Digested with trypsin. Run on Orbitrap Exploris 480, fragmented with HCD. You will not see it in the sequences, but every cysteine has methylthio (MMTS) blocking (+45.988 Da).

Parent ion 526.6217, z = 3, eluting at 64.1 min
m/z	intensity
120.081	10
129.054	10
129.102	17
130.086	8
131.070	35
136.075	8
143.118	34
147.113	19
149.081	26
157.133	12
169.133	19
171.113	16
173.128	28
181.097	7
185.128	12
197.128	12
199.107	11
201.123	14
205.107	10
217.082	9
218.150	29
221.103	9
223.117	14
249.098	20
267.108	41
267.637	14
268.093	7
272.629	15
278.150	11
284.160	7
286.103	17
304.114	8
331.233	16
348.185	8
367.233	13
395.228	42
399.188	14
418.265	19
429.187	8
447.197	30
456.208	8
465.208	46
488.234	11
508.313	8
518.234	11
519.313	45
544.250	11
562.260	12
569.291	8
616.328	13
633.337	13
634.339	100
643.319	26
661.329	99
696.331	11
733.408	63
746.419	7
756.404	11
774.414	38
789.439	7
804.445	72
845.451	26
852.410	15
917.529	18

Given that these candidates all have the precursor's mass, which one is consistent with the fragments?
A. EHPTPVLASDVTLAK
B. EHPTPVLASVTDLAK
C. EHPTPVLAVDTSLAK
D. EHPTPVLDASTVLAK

Answer: C

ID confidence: almost certain, 99%
Peak assignments:
- y1-H2O, 129.102
- y1-NH3, 130.086
- int. AV-CO, 143.118
- y1, 147.113
- int. LA-CO, 157.133
- int. PV-CO, 169.133
- int. AV, 171.113
- int. PT-H2O, 181.097
- int. LA, 185.128
- int. PV, 197.128
- int. PT, 199.107
- y2-NH3, 201.123
- int. DT, 217.082
- y2, 218.150
- b2-H2O, 249.098
- b2, 267.108
- b5-H2O++, 272.629
- int. DTS-H2O, 286.103
- int. DTS, 304.114
- y3, 331.233
- int. PTPV, 395.228
- y4, 418.265
- b4-H2O, 447.197
- b4, 465.208
- int. PTPVL, 508.313
- y5, 519.313
- b5-H2O, 544.250
- b5, 562.260
- y6-H2O, 616.328
- a6, 633.337
- y6, 634.339
- b6-H2O, 643.319
- b6, 661.329
- y7, 733.408
- a7, 746.419
- b7-H2O, 756.404
- b7, 774.414
- y8, 804.445
- b8, 845.451
- y9, 917.529